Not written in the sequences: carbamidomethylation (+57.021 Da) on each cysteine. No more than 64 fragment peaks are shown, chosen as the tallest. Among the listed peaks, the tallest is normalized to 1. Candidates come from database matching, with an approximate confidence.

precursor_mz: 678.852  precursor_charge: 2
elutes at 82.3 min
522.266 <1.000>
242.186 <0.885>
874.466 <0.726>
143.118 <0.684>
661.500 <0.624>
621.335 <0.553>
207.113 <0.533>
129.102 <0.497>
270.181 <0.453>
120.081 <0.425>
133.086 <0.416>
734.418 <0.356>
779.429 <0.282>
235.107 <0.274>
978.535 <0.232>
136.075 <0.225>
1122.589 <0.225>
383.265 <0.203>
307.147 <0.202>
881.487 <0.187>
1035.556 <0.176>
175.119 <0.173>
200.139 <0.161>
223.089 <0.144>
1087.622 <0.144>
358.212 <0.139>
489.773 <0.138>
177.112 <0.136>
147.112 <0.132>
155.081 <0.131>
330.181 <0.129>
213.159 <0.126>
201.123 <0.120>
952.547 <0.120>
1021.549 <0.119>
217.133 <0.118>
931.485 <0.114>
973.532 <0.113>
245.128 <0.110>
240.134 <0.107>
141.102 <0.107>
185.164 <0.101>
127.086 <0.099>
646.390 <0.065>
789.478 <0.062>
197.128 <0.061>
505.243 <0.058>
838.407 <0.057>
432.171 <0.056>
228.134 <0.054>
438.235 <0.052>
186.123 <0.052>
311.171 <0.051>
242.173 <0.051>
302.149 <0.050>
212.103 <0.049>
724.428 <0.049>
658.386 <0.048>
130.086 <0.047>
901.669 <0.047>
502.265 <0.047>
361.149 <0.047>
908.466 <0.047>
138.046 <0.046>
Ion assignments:
175.119 y1 +R
522.266 y4 +PSY
621.335 y5 +V
734.418 y6 +L
881.487 y7 +F
978.535 y8 +P
489.773 y8^2
1035.556 y9 +G
1122.589 y10 +S
235.107 b2 +SF
505.243 y4-NH3
361.149 b4-H2O
207.113 a2
302.149 GPF internal
358.212 PFL internal
120.081 immonium F
136.075 immonium Y
Ranking:
1) SFSGPFLVPSYR - 99%
PTMs: none | Molecular formula: C65H93N15O17 | Calculated monoisotopic mass: 1355.6874 Da | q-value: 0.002 | Cleavage: one end was not made by the enzyme | Order taken from the database: S1-F2, P9-Y11

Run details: The sample originates from Triticum aestivum. Protease: trypsin. What were the spectra measured on? Orbitrap Fusion.